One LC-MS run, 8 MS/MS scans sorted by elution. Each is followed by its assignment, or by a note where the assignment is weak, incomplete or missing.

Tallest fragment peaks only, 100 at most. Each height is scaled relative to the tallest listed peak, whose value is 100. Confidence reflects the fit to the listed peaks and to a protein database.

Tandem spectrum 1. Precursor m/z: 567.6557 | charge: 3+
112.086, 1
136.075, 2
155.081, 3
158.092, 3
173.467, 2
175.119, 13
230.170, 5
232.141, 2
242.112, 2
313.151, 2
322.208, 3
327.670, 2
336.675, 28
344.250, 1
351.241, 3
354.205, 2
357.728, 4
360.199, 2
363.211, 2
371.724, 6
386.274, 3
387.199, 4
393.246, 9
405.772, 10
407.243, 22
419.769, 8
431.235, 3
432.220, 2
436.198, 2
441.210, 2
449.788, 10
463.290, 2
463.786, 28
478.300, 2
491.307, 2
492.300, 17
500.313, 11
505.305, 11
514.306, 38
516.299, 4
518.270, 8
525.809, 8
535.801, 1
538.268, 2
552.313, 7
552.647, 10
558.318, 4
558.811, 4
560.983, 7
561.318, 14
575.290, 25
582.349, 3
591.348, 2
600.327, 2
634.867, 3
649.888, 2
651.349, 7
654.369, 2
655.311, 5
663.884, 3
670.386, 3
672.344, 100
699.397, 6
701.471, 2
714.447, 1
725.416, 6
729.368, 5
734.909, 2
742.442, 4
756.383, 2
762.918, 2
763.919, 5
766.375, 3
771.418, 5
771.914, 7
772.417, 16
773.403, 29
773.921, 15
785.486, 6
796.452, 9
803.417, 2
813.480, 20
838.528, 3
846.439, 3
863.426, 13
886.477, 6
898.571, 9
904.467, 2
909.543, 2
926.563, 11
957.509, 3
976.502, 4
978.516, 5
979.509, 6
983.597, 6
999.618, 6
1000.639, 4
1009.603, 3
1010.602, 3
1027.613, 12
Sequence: (tmt)-K(tmt)NHPDLYAER
Certainty: probable
Formula: C70[13C]8H123N19[15N]2O21; Theoretical neutral mass: 1699.9411 Da; Cleavages seen: 8 of 9; Neutral mass: 1699.945 Da; Order not fixed by the main ion series: K1-N2
Annotation: 175.119 = y1+, 538.268 = y4+, 651.349 = y5+, 766.375 = y6+, 863.426 = y7+, 432.220 = y7++, 701.471 = b2+, 351.241 = b2++, 838.528 = b3+, 419.769 = b3++, 525.809 = b5++, 582.349 = b6++, 663.884 = b7++, 699.397 = b8++, 763.919 = b9++, 158.092 = y1-NH3+, 112.086 = imm. R-NH3, 136.075 = imm. Y, 230.170 = tag ion

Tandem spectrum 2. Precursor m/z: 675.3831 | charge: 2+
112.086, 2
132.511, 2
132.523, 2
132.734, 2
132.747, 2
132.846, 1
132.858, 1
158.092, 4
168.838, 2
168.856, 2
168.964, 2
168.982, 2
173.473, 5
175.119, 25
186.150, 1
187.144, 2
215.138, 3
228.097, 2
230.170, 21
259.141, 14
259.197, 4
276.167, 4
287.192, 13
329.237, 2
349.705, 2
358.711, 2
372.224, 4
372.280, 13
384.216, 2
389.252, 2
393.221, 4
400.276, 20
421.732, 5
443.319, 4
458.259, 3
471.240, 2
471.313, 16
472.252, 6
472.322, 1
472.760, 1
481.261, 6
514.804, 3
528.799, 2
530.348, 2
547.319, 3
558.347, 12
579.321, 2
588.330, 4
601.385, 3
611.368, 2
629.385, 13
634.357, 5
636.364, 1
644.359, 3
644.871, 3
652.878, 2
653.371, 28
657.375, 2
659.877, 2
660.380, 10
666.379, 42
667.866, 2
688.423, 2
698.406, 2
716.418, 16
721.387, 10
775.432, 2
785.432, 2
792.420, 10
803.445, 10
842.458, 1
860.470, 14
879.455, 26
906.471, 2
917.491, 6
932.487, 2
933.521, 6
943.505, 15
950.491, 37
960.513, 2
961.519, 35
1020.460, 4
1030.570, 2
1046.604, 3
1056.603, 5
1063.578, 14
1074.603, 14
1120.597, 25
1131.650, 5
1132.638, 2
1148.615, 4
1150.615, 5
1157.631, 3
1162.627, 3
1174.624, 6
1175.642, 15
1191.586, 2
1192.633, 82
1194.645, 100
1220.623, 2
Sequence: (tmt)-GLASASSGTITR
Certainty: secure
Formula: C53[13C]4H101N16[15N]O20; Theoretical neutral mass: 1348.7513 Da; Cleavages seen: 11 of 11; Neutral mass: 1348.752 Da; Order not fixed by the main ion series: none
Annotation: 175.119 = y1+, 276.167 = y2+, 389.252 = y3+, 547.319 = y5+, 634.357 = y6+, 721.387 = y7+, 792.420 = y8+, 879.455 = y9+, 950.491 = y10+, 1063.578 = y11+, 287.192 = b1+, 400.276 = b2+, 471.313 = b3+, 558.347 = b4+, 629.385 = b5+, 716.418 = b6+, 803.445 = b7+, 860.470 = b8+, 961.519 = b9+, 1074.603 = b10+, 1175.642 = b11+, 158.092 = y1-NH3+, 259.141 = y2-NH3+, 372.224 = y3-NH3+, 932.487 = y10-H2O+, 611.368 = b5-H2O+, 698.406 = b6-H2O+, 785.432 = b7-H2O+, 842.458 = b8-H2O+, 943.505 = b9-H2O+, 1056.603 = b10-H2O+, 1157.631 = b11-H2O+, 259.197 = a1+, 372.280 = a2+, 443.319 = a3+, 530.348 = a4+, 601.385 = a5+, 688.423 = a6+, 933.521 = a9+, 1046.604 = a10+, 666.379 = precursor-H2O++, 187.144 = int(TI-CO), 215.138 = int(TI), 112.086 = imm. R-NH3, 230.170 = tag ion

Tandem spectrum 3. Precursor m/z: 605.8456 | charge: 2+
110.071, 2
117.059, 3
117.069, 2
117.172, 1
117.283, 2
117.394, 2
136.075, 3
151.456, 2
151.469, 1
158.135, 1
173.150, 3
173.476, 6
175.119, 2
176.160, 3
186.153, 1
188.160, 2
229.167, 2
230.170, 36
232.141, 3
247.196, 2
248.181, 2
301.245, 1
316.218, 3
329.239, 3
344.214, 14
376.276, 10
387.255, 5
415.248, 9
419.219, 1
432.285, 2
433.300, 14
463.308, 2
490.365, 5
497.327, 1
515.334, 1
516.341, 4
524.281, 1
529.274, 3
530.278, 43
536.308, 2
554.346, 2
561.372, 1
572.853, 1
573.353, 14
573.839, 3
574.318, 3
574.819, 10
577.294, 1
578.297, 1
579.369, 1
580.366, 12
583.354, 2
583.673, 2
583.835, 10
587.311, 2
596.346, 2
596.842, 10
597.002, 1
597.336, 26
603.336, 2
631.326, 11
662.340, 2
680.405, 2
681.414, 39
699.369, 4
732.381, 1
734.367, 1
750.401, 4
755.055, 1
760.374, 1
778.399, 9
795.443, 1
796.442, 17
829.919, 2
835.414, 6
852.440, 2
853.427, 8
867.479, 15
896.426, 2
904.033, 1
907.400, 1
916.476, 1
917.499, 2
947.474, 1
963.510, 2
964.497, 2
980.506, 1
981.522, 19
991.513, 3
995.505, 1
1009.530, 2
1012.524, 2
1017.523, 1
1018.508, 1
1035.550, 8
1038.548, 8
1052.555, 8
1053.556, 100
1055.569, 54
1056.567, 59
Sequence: (tmt)-NADTFGK(tmt)
Certainty: probable
Formula: C48[13C]8H89N11[15N]2O16; Theoretical neutral mass: 1209.6759 Da; Cleavages seen: 6 of 6; Neutral mass: 1209.677 Da; Order not fixed by the main ion series: none
Annotation: 376.276 = y1+, 433.300 = y2+, 580.366 = y3+, 681.414 = y4+, 796.442 = y5+, 867.479 = y6+, 344.214 = b1+, 415.248 = b2+, 530.278 = b3+, 631.326 = b4+, 778.399 = b5+, 835.414 = b6+, 316.218 = a1+, 387.255 = a2+, 750.401 = a5+, 596.842 = precursor-H2O++, 597.336 = precursor-NH3++, 230.170 = tag ion

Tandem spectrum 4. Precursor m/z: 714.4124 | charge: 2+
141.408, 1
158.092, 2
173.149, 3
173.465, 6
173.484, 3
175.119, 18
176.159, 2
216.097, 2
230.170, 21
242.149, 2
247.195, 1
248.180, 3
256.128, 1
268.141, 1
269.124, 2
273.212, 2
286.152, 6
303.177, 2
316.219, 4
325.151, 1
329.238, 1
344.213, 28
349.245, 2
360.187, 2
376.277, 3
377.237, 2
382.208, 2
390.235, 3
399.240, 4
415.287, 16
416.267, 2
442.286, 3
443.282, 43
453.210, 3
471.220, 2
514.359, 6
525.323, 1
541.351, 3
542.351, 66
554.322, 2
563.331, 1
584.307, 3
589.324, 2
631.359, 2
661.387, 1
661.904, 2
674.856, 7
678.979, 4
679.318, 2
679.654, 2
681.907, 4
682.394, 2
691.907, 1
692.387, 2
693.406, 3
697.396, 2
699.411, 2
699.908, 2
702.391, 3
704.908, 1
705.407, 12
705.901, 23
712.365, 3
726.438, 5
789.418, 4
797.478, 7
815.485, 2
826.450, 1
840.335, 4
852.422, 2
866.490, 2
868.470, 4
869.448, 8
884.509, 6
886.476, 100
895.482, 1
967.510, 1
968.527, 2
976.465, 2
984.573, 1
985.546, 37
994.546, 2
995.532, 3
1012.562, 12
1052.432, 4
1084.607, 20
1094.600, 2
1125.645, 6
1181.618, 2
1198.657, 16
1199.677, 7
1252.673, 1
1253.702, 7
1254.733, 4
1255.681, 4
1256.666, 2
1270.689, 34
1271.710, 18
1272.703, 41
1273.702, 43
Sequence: (tmt)-NVVPSASQLQR
Certainty: secure
Formula: C58[13C]4H107N18[15N]O19; Theoretical neutral mass: 1426.8095 Da; Cleavages seen: 10 of 10; Neutral mass: 1426.810 Da; Order not fixed by the main ion series: none
Annotation: 175.119 = y1+, 303.177 = y2+, 416.267 = y3+, 631.359 = y5+, 702.391 = y6+, 789.418 = y7+, 886.476 = y8+, 985.546 = y9+, 1084.607 = y10+, 344.213 = b1+, 443.282 = b2+, 542.351 = b3+, 726.438 = b5+, 797.478 = b6+, 884.509 = b7+, 1012.562 = b8+, 1125.645 = b9+, 1253.702 = b10+, 158.092 = y1-NH3+, 286.152 = y2-NH3+, 399.240 = y3-NH3+, 868.470 = y8-H2O+, 869.448 = y8-NH3+, 968.527 = y9-NH3+, 525.323 = b3-NH3+, 866.490 = b7-H2O+, 994.546 = b8-H2O+, 995.532 = b8-NH3+, 316.219 = a1+, 415.287 = a2+, 514.359 = a3+, 984.573 = a8+, 705.407 = precursor-H2O++, 705.901 = precursor-NH3++, 216.097 = int(SQ), 242.149 = int(QL), 256.128 = int(PSA), 471.220 = int(PSASQ), 584.307 = int(PSASQL), 230.170 = tag ion

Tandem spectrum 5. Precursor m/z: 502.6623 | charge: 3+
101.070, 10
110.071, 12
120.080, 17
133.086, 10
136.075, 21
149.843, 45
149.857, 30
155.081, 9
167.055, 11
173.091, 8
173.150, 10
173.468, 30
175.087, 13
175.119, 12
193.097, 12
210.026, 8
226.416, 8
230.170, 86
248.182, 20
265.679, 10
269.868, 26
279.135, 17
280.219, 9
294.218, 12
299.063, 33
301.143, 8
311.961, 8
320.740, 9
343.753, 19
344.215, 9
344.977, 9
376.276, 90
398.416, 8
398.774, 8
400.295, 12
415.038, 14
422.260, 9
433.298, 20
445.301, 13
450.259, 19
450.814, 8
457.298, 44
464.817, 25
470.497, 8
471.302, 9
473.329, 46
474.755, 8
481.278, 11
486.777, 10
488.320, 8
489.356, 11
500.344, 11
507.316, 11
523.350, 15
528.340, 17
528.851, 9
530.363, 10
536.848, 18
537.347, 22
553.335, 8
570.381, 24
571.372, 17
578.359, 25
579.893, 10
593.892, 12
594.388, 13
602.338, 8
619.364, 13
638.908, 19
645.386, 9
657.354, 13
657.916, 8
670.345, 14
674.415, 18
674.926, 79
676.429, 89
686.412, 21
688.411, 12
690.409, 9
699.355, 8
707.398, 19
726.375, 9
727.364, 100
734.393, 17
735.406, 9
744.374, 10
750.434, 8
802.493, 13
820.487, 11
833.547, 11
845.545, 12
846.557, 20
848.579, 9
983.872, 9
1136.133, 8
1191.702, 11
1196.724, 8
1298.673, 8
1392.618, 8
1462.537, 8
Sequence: (tmt)-K(tmt)VIEAMK(tmt)
Certainty: probable
Formula: C60[13C]12H127N12[15N]3O16S; Theoretical neutral mass: 1504.9620 Da; Cleavages seen: 6 of 6; Neutral mass: 1504.965 Da; Order not fixed by the main ion series: none
Annotation: 376.276 = y1+, 507.316 = y2+, 578.359 = y3+, 707.398 = y4+, 820.487 = y5+, 294.218 = b1++, 343.753 = b2++, 400.295 = b3++, 464.817 = b4++, 230.170 = tag ion

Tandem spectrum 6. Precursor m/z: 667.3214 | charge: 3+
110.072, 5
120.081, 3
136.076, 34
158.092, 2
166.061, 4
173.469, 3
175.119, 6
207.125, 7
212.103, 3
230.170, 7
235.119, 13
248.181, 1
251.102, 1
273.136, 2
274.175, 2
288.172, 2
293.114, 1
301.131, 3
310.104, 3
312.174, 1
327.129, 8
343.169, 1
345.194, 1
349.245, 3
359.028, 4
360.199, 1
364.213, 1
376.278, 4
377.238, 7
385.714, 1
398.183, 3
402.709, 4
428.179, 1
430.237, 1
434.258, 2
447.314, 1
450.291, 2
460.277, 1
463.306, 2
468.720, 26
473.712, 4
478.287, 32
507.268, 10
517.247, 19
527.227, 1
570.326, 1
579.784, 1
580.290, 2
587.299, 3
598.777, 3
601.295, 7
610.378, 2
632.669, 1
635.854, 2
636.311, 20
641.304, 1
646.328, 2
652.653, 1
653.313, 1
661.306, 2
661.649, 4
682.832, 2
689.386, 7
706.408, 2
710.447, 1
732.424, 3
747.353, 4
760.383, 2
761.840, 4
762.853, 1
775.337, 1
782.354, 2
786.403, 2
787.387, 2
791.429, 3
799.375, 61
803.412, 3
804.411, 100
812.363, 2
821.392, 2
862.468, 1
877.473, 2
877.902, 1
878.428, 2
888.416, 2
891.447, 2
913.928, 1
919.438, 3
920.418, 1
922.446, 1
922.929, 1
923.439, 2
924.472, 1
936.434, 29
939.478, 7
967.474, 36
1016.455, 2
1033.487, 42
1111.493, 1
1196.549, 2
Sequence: (tmt)-FTPNDYPHYEFNAR
Certainty: secure
Formula: C90[13C]4H127N22[15N]O26; Theoretical neutral mass: 1998.9427 Da; Cleavages seen: 12 of 13; Neutral mass: 1998.942 Da; Order not fixed by the main ion series: P3-N4
Annotation: 175.119 = y1+, 360.199 = y3+, 507.268 = y4+, 636.311 = y5+, 799.375 = y6+, 936.434 = y7+, 468.720 = y7++, 1033.487 = y8+, 517.247 = y8++, 1196.549 = y9+, 598.777 = y9++, 761.840 = y12++, 812.363 = y13++, 377.238 = b1+, 478.287 = b2+, 689.386 = b4+, 804.411 = b5+, 967.474 = b6+, 601.295 = b8++, 682.832 = b9++, 747.353 = b10++, 877.902 = b12++, 158.092 = y1-NH3+, 343.169 = y3-NH3+, 782.354 = y6-NH3+, 1016.455 = y8-NH3+, 460.277 = b2-H2O+, 786.403 = b5-H2O+, 787.387 = b5-NH3+, 349.245 = a1+, 450.291 = a2+, 939.478 = a6+, 661.649 = precursor-NH3+++, 207.125 = int(PH-CO), 212.103 = int(PN), 235.119 = int(PH), 273.136 = int(HY-CO), 293.114 = int(YE), 301.131 = int(HY), 327.129 = int(PND), 398.183 = int(YPH), 428.179 = int(TPND), 527.227 = int(PHYE), 110.072 = imm. H, 120.081 = imm. F, 136.076 = imm. Y, 230.170 = tag ion

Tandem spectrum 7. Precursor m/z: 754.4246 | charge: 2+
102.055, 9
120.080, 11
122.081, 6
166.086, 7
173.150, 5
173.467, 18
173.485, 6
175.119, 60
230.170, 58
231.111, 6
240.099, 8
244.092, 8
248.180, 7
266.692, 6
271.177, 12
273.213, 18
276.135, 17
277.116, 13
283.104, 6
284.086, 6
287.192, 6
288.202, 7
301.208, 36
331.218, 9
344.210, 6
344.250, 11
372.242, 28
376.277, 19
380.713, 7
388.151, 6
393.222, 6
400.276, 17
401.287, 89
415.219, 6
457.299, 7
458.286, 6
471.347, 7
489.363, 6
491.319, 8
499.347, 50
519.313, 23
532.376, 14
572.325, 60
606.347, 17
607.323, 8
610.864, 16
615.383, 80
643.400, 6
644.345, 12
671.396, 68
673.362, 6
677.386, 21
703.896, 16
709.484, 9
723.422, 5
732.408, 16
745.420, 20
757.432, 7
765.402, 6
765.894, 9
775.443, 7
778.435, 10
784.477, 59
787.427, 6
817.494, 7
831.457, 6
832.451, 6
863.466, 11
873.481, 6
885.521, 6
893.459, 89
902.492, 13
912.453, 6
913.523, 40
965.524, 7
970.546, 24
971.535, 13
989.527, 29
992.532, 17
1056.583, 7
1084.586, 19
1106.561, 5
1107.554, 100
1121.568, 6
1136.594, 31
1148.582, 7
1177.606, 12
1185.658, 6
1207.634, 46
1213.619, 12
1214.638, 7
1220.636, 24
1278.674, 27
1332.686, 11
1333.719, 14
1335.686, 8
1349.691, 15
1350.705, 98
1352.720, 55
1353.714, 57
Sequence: (tmt)-AAFSATDVDLLR
Certainty: probable
Formula: C64[13C]4H111N16[15N]O21; Theoretical neutral mass: 1506.8245 Da; Cleavages seen: 11 of 11; Neutral mass: 1506.835 Da; Order not fixed by the main ion series: none
Annotation: 175.119 = y1+, 288.202 = y2+, 401.287 = y3+, 615.383 = y5+, 831.457 = y7+, 902.492 = y8+, 989.527 = y9+, 1136.594 = y10+, 1207.634 = y11+, 301.208 = b1+, 372.242 = b2+, 519.313 = b3+, 606.347 = b4+, 677.386 = b5+, 778.435 = b6+, 893.459 = b7+, 992.532 = b8+, 1107.554 = b9+, 1220.636 = b10+, 1333.719 = b11+, 271.177 = y2-NH3+, 273.213 = a1+, 344.250 = a2+, 491.319 = a3+, 745.420 = precursor-H2O++, 120.080 = imm. F, 230.170 = tag ion

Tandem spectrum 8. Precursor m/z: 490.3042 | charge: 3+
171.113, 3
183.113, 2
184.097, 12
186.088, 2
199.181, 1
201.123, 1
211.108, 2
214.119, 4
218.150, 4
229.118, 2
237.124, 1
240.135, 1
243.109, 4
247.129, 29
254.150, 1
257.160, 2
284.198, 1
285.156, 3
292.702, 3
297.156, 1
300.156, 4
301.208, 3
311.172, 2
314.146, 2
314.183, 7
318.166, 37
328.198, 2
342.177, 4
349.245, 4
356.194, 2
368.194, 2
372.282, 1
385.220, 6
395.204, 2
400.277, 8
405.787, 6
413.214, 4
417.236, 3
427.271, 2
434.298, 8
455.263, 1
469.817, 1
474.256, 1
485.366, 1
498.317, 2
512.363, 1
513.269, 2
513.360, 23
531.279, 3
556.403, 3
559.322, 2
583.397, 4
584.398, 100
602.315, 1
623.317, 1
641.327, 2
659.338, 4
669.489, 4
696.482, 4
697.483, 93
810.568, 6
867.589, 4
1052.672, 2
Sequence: none found
Neutral mass: 1467.891 Da

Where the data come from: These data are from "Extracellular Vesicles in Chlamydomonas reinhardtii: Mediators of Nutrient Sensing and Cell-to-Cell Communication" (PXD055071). The sample was obtained from Chlamydomonas reinhardtii. Conditions of this sample: material: extracellular vesicles from culture medium. Enzyme: trypsin. Spectra were acquired by HCD fragmentation; the instrument was Orbitrap Fusion.